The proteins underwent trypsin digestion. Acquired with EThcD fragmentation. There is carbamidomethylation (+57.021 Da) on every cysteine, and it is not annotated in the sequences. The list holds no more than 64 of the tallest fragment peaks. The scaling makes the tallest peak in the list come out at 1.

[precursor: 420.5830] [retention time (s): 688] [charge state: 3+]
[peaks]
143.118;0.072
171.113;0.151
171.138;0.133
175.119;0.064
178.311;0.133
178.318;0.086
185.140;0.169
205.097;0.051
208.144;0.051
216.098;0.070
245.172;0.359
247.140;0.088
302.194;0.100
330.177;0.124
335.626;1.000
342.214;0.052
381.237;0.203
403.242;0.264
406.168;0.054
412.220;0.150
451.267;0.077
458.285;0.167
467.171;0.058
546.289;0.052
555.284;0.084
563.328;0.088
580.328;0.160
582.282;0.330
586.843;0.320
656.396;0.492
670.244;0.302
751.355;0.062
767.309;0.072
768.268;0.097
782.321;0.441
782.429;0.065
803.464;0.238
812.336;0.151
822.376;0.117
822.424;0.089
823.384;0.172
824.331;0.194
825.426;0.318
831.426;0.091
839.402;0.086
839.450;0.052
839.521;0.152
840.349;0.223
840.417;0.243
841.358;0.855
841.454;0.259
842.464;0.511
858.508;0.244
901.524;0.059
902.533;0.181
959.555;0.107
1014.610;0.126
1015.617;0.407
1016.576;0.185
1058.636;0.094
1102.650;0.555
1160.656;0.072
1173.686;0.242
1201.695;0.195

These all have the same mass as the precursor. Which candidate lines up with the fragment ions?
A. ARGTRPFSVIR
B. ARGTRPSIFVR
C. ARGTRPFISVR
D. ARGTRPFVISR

The answer is D. b, y, c and z ions with a match: 12 for A, 10 for B, 12 for C and 14 for D.

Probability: 0.99
Ions assigned: 1102.65 c10 | 656.40 c6 | 1015.62 c9 | 245.17 c2 | 586.84 z10^2 | 403.24 c4 | 858.51 z7 | 1173.69 z10+1 | 803.46 c7 | 1016.58 z9 | 902.53 c8 | 458.29 z4 | 1014.61 c9-1 | 959.56 z8 | 302.19 c3 | 247.14 z2+1 | 175.12 y1 | 901.52 c8-1